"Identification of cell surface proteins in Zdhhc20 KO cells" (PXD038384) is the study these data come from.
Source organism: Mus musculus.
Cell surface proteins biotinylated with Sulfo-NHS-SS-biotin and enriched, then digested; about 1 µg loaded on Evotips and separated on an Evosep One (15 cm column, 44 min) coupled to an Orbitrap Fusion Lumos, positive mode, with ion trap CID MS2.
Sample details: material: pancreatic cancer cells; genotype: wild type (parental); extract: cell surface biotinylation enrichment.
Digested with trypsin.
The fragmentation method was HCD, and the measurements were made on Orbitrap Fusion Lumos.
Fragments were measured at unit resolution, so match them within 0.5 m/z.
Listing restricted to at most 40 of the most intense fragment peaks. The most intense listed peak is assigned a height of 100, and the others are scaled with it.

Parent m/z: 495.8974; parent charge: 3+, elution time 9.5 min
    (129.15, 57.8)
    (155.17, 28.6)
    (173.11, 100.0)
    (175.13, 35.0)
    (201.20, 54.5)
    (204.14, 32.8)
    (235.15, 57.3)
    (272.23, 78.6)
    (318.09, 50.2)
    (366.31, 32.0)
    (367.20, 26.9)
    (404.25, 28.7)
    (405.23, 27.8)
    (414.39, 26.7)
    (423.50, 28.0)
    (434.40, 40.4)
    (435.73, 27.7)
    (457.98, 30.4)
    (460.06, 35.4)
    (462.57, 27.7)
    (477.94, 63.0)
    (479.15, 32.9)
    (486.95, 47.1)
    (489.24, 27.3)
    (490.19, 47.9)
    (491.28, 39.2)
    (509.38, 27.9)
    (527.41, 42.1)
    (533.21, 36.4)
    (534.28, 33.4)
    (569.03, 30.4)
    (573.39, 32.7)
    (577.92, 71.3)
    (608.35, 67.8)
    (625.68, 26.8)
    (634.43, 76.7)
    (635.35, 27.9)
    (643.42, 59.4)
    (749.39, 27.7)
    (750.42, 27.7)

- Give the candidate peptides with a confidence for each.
  AEMTGEHNANLNGK
How sure: 99%

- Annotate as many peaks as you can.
  y(1)-H2O = 129.15, a(2) = 173.11, b(2) = 201.20, y(2) = 204.14, y(3) = 318.09, y(8)^2 = 434.40, b(8)^2 = 435.73, b(9)-H2O^2 or b(9)-NH3^2 = 462.57, y(10)^2 = 527.41, y(11)^2 = 577.92, y(12)^2 = 643.42

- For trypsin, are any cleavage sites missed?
  None present.

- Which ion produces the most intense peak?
  The m/z 173.11 peak is a(2), meaning the first 2 residues (AE), charge 1+, minus CO.

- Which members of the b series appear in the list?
  b2 and b8.